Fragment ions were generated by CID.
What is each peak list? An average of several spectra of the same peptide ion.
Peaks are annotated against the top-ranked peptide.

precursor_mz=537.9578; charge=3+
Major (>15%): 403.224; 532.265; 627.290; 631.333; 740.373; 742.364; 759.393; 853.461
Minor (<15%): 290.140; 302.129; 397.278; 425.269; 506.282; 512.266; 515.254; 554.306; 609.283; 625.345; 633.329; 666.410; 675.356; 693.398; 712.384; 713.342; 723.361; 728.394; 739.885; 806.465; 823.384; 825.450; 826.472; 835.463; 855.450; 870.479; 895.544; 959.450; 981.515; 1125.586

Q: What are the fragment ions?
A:
mz,ion
290.140,y2 +DR
403.224,y3 +L
532.265,y4 +E
631.333,y5 +V
759.393,y6 +Q
425.269,b4
554.306,b5 +E
625.345,b6 +A
740.373,b7 +D
853.461,b8 +L
981.515,b9 +Q
742.364,y6-NH3
855.450,y7-NH3
397.278,a4
712.384,a7
825.450,a8
302.129,int. TEA
512.266,int. PLTEA
627.290,int. PLTEAD

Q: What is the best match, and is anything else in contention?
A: IPLTEADLQVELDR, almost certain, 99%